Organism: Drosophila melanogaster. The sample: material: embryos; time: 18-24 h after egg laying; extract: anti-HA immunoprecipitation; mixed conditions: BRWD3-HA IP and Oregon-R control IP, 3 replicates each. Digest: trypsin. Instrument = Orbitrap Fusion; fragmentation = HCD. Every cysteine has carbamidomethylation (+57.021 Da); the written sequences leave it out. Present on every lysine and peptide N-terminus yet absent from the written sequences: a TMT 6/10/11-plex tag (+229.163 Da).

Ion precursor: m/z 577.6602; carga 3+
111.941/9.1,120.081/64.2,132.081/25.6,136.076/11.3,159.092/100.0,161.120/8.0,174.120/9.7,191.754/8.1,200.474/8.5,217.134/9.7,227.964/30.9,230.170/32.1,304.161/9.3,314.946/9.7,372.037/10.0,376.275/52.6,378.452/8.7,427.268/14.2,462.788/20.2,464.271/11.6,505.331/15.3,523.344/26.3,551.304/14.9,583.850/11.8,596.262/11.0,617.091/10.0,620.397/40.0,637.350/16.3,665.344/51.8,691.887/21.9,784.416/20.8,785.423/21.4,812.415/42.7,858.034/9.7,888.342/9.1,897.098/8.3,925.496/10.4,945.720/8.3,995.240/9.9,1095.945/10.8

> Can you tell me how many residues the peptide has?
10 residues long.

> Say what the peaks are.
m/z 376.275: y1+ +K
m/z 523.344: y2+ +F
m/z 620.397: y3+ +P
m/z 464.271: b2+ +YA
m/z 551.304: b3+ +S
m/z 665.344: b4+ +N
m/z 812.415: b5+ +F
m/z 925.496: b6+ +L
m/z 505.331: y2-H2O+
m/z 637.350: a4+
m/z 784.416: a5+
m/z 120.081: imm(F)
m/z 136.076: imm(Y)
m/z 159.092: imm(W)
m/z 230.170: cleaved tag

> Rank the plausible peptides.
YASNFLWPFK [firm, 99%]

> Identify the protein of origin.
Large ribosomal subunit protein uL30 (RpL7, P32100), residues 207 to 216.

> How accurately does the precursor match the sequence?
The theoretical m/z is 577.6605, which gives an error of -0.6 ppm.

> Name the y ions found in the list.
y1, y2 and y3.